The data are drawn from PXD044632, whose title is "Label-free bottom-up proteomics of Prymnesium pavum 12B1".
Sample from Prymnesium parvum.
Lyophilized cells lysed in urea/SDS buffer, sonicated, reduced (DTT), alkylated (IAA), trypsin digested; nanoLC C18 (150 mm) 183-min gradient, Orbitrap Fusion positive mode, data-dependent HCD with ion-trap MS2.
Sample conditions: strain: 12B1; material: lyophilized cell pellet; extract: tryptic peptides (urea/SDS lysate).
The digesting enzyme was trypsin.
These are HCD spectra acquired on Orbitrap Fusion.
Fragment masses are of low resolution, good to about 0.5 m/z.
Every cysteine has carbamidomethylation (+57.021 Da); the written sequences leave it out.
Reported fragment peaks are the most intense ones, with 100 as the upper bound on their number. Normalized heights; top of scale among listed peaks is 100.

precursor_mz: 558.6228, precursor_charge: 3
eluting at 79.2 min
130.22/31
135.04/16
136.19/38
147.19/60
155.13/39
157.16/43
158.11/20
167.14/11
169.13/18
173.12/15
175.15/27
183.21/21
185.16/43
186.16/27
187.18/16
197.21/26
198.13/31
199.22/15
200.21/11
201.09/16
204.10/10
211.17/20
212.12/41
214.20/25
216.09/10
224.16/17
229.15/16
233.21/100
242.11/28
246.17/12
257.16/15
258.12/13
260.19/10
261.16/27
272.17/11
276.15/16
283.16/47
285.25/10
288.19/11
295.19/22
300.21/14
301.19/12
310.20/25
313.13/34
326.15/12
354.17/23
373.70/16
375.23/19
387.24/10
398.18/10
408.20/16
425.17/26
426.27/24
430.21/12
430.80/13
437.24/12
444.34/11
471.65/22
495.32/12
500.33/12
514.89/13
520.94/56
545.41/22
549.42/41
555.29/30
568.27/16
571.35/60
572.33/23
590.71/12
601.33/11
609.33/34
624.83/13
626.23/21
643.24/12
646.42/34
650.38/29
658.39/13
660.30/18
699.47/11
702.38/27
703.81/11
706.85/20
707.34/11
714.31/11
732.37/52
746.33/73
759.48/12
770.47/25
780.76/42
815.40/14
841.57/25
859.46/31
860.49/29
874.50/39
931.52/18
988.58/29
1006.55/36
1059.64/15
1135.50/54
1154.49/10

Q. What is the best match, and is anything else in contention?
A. IPGSAIEFIHNNAYK (99%)

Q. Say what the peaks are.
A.
136.19 → immonium Y
147.19 → y1
183.21 → a2
211.17 → b2
310.20 → y2
408.20 → b5-H2O or b8++
430.21 → y7++
495.32 → y4
520.94 → y14+++
568.27 → y9++
609.33 → y5
624.83 → y10++
650.38 → b7-H2O
660.30 → y11++
703.81 → y12++
732.37 → y13++
746.33 → y6
780.76 → y14++
815.40 → b8
859.46 → y7
1006.55 → y8
1135.50 → y9